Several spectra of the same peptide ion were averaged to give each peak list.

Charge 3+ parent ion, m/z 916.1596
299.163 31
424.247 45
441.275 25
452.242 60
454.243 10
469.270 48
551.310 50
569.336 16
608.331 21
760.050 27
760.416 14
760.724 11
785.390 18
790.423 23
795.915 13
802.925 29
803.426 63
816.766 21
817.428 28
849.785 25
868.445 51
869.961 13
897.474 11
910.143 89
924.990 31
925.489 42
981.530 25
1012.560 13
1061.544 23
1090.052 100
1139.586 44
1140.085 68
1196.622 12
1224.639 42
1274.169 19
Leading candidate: QAVGIVGC(cam)IIMPHNVFLHSALVQSR [90%]
Modifications: carbamidomethylation on C8
Monoisotopic mass: 2745.4571 Da
Matched intensity: 76%
Cleavages seen: 11 of 24
Order not shown by the fragments: Q1-A2, G4-I5, P12-L17, S19-R25
Annotated peaks: {"b3": 299.16, "a5": 441.28, "b5-NH3": 452.24, "b5": 469.27, "b6-NH3": 551.31, "b7-NH3": 608.33, "y7": 760.42, "b8": 785.39, "y14++": 802.93, "y22+++": 816.77, "y23+++": 849.79, "y15++": 868.45, "y8": 897.47, "parent-H2O+++": 910.14, "y16++": 924.99, "b17++": 925.49, "y17++": 981.53, "y18++": 1061.54, "y19++": 1090.05, "y20++": 1139.59, "y20++ isotope": 1140.09, "y22++": 1224.64, "y23++": 1274.17}

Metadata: The specimen is from Zea mays. Frag. method: CID.